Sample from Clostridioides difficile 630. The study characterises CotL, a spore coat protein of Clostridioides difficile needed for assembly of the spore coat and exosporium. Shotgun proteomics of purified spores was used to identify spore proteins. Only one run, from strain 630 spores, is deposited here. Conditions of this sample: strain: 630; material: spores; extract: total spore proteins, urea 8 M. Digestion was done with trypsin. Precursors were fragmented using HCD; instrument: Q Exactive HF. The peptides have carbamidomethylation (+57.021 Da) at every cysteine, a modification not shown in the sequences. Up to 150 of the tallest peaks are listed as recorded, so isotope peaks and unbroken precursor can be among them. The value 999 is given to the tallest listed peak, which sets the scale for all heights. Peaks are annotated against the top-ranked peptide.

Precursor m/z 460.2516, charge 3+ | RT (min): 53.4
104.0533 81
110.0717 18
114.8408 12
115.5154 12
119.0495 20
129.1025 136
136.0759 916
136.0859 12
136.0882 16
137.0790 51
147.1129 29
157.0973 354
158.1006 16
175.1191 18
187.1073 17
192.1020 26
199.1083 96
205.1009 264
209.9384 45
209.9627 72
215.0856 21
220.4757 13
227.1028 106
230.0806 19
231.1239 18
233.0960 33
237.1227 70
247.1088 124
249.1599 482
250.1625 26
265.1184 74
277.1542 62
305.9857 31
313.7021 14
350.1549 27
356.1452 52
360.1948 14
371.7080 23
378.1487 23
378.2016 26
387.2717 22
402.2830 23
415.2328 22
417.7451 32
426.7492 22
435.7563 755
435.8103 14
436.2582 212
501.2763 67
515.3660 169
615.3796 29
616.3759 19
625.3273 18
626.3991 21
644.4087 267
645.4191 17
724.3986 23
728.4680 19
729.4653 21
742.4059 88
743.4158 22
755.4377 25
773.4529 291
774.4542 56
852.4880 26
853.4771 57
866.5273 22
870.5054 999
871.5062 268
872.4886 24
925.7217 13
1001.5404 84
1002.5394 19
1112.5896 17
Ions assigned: 104.0533 [imm(M)], 129.1025 [y1-H2O+], 136.0759 [imm(Y)], 137.0790 [imm(Y) iso1], 147.1129 [y1+], 199.1083 [internal-PE-CO], 205.1009 [internal-TM-CO], 215.0856 [internal-TM-H2O], 227.1028 [internal-PE], 233.0960 [internal-TM], 237.1227 [internal-YT-CO], 247.1088 [internal-YT-H2O], 249.1599 [a2+], 250.1625 [a2+ iso1], 265.1184 [internal-YT], 277.1542 [b2+], 313.7021 [y5-H2O++], 356.1452 [internal-PEE], 360.1948 [b3-H2O+], 378.2016 [b3+], 402.2830 [y3+], 426.7492 [y7-H2O++], 435.7563 [y7++], 436.2582 [y7++ iso1], 501.2763 [y8++], 515.3660 [y4+], 625.3273 [internal-PEEIR], 626.3991 [y5-H2O+], 644.4087 [y5+], 724.3986 [internal-PEEIRV], 755.4377 [y6-H2O+], 773.4529 [y6+], 774.4542 [y6+ iso1], 852.4880 [y7-H2O+], 853.4771 [y7-NH3+], 870.5054 [y7+], 871.5062 [y7+ iso1], 1001.5404 [y8+], 1002.5394 [y8+ iso1]
Proposed sequence: LYTMPEEIRVK, almost certain, 99%
Molecular formula: C62H103N15O18S
Theoretical neutral mass: 1377.7326 Da
Precursor mass error: +0.3 ppm
Bonds covered: 8 of 10
Taxon: Clostridioides difficile
Observed mass: 1377.733 Da
Residues the ladder does not order: L1-Y2, R9-V10